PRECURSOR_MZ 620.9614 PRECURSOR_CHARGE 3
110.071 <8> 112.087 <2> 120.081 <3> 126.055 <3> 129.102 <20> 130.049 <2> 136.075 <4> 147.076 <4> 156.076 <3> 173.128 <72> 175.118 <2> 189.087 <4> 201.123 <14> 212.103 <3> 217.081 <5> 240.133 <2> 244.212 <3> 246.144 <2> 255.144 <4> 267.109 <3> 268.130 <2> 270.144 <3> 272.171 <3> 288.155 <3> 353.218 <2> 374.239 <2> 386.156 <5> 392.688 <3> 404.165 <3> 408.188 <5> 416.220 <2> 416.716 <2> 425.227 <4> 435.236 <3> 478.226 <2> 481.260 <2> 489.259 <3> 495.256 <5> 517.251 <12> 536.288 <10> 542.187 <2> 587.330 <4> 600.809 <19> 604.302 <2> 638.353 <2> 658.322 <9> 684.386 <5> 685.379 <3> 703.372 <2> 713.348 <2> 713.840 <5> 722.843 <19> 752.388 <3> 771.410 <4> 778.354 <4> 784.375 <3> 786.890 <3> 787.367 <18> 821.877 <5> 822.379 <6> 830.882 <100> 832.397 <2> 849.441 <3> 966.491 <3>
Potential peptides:
* SLSEEDEGSRSPPFAPR [very strong]
PTMs: none
Formula: C78H121N23O30
Monoisotopic mass: 1859.8650 Da
Error: -1.4 ppm
Cleavages seen: 11 of 16
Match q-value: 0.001
Order taken from the database: S1-L2, G8-R10, P13-A15
Explained peaks:
- y1 +R, 175.118
- y2 +P, 272.171
- y5 +PFA, 587.330
- y6 +P, 684.386
- y7 +S, 771.410
- y10++ +GSR, 536.288
- y11++ +E, 600.809
- y12++ +D, 658.322
- y13++ +E, 722.843
- y14++ +E, 787.367
- y15++ +S, 830.882
- b2 +SL, 201.123
- b3 +S, 288.155
- y2-NH3, 255.144
- y13-H2O++, 713.840
- y14-H2O++, 778.354
- y15-H2O++, 821.877
- b3-H2O, 270.144
- a2, 173.128
- int SE-CO, 189.087
- int SE, 217.081
- imm R-NH3, 112.087
- imm F, 120.081
- y15-H2O++ isotope, 822.379

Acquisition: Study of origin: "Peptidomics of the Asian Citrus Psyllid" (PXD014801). The sample is from Diaphorina citri. The analysis was done without digesting the sample with a protease. The instrument used was Orbitrap Fusion Lumos.